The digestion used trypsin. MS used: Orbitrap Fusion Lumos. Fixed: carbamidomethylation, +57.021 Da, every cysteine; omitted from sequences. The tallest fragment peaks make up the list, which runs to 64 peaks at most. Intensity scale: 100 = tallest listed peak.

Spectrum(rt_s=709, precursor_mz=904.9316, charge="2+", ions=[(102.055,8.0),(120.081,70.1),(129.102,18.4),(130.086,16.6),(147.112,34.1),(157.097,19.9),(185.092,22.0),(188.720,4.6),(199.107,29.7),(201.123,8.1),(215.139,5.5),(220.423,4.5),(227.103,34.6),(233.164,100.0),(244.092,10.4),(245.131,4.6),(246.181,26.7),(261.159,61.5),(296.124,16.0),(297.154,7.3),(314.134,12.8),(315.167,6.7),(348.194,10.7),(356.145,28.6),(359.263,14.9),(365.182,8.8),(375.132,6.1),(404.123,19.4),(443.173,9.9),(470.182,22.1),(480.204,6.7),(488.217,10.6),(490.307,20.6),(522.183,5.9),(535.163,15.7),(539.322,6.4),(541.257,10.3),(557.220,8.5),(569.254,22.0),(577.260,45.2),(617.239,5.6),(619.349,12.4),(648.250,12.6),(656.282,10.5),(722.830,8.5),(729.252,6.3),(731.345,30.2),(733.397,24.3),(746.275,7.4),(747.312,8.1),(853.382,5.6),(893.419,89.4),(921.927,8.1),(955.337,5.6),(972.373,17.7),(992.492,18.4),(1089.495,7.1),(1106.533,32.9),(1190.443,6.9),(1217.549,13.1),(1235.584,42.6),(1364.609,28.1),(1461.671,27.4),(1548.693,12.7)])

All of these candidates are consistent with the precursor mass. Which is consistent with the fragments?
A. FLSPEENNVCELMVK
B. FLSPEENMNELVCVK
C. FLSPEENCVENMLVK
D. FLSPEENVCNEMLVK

FLSPEENVCNEMLVK, choice D. Matched b and y ions: 13 for A, 11 for B, 14 for C and 16 for D.

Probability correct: 99%
Annotation:
102.055 Imm-E
120.081 Imm-F
129.102 y1-H2O
130.086 y1-NH3
147.112 y1
157.097 int SP-CO
185.092 int SP
199.107 int PE-CO
201.123 int LS
227.103 int PE
233.164 a2
244.092 int EN
245.131 int ML
246.181 y2
261.159 b2
296.124 int SPE-H2O
314.134 int SPE
348.194 b3
356.145 int PEE
359.263 y3
375.132 int NEM
404.123 int CNE
488.217 int NEML
490.307 y4
535.163 int CNEM
569.254 int PEENV
619.349 y5
722.830 y12-NH3 2+
731.345 y12 2+
733.397 y6
893.419 y7
992.492 y8
1089.495 y9-NH3
1106.533 y9
1217.549 y10-H2O
1235.584 y10
1364.609 y11
1461.671 y12
1548.693 y13